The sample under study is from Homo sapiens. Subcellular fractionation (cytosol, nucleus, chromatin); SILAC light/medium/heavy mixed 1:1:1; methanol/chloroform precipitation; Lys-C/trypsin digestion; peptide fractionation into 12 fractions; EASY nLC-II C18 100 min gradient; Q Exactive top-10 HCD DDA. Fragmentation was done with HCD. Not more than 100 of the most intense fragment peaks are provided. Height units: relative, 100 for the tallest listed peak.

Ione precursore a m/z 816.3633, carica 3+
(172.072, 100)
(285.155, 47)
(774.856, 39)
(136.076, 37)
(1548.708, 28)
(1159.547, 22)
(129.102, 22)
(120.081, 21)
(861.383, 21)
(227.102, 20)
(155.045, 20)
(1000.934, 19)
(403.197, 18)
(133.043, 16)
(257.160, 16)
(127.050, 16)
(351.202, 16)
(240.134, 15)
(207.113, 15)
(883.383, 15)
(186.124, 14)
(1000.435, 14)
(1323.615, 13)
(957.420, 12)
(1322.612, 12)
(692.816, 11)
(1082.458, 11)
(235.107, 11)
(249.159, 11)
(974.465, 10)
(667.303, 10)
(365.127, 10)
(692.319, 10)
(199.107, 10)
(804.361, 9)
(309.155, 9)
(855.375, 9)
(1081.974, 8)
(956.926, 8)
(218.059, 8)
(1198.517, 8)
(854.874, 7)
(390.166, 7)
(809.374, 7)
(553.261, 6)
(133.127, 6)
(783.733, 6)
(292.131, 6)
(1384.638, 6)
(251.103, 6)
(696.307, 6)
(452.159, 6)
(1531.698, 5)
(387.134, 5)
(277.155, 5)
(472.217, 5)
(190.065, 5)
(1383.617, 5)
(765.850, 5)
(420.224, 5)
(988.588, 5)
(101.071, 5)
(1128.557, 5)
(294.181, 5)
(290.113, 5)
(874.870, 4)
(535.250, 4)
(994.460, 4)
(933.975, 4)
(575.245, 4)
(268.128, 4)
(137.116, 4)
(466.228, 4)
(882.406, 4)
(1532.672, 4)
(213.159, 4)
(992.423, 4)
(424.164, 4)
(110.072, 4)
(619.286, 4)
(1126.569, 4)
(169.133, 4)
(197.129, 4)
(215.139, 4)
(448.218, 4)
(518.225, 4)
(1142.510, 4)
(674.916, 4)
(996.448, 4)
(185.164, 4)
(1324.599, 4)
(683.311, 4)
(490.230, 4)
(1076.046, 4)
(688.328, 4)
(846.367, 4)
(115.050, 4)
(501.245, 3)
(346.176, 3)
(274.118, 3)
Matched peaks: immonium Q (101.071), immonium H (110.072), immonium F (120.081), immonium C(cam) (133.043), immonium Y (136.076), b2-17 (155.045), b2 (172.072), int. GK (186.124), int. GC[Carbamidomethyl]-28 (190.065), int. PE-28 (199.107), int. SF-28 (207.113), int. GC[Carbamidomethyl] (218.059), int. PE (227.102), int. SF (235.107), int. YS (251.103), a3 (257.160), b3-17 (268.128), int. SFG-18 (274.118), y2-17 (277.155), b3 (285.155), int. SFG (292.131), y2 (294.181), y3 (351.202), int. FGC[Carbamidomethyl] (365.127), int. C[Carbamidomethyl]PE (387.134), int. PEY (390.166), a4 (420.224), b4 (448.218), int. SFGC[Carbamidomethyl] (452.159), y4 (466.228), b5-17 (518.225), b5 (535.250), y5 (553.261), int. PEYGQ (575.245), y6 (667.303), int. PEYGQL (688.328), y14-18(2+) (765.850), y14(2+) (774.856), y7 (804.361), y15(2+) (854.874), y15(2+) isotope (855.375), y8 (861.383), y16-17(2+) (874.870), y16(2+) (883.383), y9 (974.465), y18(2+) (1000.435), y18(2+) isotope (1000.934), y11 (1159.547), y12 (1322.612), y12 isotope (1323.615), y14 (1548.708)
Best match: GNLYSFGC[Carbamidomethyl]PEYGQLGHNSDGKF
Confidence: secure
Modifications: carbamidomethylation on C8
Molecular formula: C108H151N29O35S
Monoisotopic mass: 2446.0648 Da
Precursor mass error: +1.3 ppm
Matched intensity: 69%
Backbone bonds with an ion: 17 of 21
Neutral mass: 2446.068 Da
Order not fixed by the main ion series: G1-N2, P9-E10, G12-Q13, K21-F22